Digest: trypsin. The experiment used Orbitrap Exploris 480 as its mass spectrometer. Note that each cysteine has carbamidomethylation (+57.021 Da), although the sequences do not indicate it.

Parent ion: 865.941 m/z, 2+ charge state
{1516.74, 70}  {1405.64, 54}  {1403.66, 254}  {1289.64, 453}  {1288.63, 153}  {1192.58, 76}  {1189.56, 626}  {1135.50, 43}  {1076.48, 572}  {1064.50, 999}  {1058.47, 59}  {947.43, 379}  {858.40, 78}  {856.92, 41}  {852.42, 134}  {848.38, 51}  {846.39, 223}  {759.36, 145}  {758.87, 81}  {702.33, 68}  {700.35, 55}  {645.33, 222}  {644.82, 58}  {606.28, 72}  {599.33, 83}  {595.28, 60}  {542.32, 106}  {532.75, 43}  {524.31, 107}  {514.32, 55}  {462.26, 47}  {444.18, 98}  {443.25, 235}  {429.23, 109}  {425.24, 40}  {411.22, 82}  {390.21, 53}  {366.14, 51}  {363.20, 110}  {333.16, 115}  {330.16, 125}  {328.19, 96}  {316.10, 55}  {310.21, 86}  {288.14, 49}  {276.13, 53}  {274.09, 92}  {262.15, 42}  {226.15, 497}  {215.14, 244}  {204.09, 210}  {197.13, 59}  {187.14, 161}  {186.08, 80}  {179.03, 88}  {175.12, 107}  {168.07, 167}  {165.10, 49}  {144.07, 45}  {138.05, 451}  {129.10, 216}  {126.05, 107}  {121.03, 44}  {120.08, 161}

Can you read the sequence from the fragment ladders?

Taking the precursor at m/z 865.941 with its charge of 2+, we get a neutral mass of 1729.867 Da.

y series | from C-terminus | start H2O + H+ (19.018):
y1 175.12: +156.10 = R
y2 262.15: +87.03 = S
y3 363.20: +101.05 = T
y4 462.26: +99.06 = V
y5 599.33: +137.07 = H
y7 846.39: +247.06 = possibly C(+57.02) + S
y8 947.43: +101.04 = T
y9 1076.48: +129.05 = E
y10 1189.56: +113.08 = L/I
y11 1288.63: +99.07 = V
y12 1403.66: +115.03 = D
y13 1516.74: +113.08 = L/I
Last y -> MH+ (whole peptide): 214.13 = possibly L/I + T

b ladder, starting at 1.007 for a proton, read from the N-terminus:
b2 215.14: +214.13 = possibly L/I + T
b4 443.25: +228.11 = possibly D + L/I, or E + V, or M + P
b5 542.32: +99.07 = V

From these steps alone: [gap 214.13]LDVLET[gap 247.06]HVTSR. I and L are not distinguished.

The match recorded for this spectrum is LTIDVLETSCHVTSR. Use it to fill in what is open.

Gap 214.13 -> LT (214.132)
Gap 247.06 -> SC[+57.0215] (247.063)
Total: 1729.867 Da calculated, 1729.867 Da from the precursor.

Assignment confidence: almost certain
Explained peaks: [(1189.56, "y10"), (1076.48, "y9"), (947.43, "y8"), (1403.66, "y12"), (215.14, "b2"), (443.25, "b4"), (846.39, "y7"), (187.14, "a2"), (1288.63, "y11"), (330.16, "int. TID"), (363.20, "y3"), (429.23, "int. TIDV"), (175.12, "y1"), (524.31, "b5-18"), (542.32, "b5"), (328.19, "int. IDV"), (310.21, "b3-18"), (599.33, "y5"), (758.87, "y13^2"), (1516.74, "y13"), (702.33, "y12^2"), (595.28, "y10^2"), (197.13, "b2-18"), (1058.47, "y9-18"), (644.82, "y11^2"), (514.32, "a5"), (462.26, "y4"), (262.15, "y2"), (425.24, "b4-18")]